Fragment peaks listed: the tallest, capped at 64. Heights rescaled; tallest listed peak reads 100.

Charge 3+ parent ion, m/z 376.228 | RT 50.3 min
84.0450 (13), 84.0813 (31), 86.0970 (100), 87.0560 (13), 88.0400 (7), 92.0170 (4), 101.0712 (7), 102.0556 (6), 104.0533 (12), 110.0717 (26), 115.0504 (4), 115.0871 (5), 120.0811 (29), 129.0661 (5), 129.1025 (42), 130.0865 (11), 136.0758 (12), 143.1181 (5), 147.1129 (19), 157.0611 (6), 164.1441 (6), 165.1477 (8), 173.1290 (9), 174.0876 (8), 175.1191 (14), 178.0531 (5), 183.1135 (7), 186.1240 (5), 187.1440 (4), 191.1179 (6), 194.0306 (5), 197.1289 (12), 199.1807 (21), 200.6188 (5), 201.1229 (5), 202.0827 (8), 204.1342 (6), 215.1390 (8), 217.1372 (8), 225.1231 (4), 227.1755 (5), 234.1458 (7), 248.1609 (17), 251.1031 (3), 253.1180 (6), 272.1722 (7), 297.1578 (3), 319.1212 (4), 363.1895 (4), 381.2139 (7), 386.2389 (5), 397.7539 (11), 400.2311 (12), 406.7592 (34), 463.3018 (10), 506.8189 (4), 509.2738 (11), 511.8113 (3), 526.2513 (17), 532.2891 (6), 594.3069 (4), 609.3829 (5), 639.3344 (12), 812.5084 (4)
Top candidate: NSIGIRPGKGK
Match probability: 0.99
Chemical formula: C48H87N17O14 | Calculated mass: 1125.6618 Da | Share of listed intensity explained: 42% | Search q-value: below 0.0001 | Observed mass: 1125.662 Da | Residues whose order the peaks leave open: G4-K9
Identified fragments:
ion	m/z
y1	147.1129
y2	204.1342
y8	812.5084
y8(2+)	406.7592
y9(2+)	463.3018
y10(2+)	506.8189
b2	202.0827
y1-H2O	129.1025
y1-NH3	130.0865
y2-H2O	186.1240
b3-H2O	297.1578
a1	87.0560
a2	174.0876
immonium K-NH3	84.0813
immonium L/I	86.0970

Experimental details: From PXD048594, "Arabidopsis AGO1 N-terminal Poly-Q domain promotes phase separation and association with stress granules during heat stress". The sample derives from Arabidopsis thaliana. GFP-AGO1 was immunoprecipitated from Arabidopsis seedlings after 1 h heat stress at 37°C and its interacting proteins were identified by mass spectrometry. Enrichment was measured against Col-0 and GFP-only control IPs. For digestion, trypsin was used. The instrument in this experiment was Q Exactive Plus.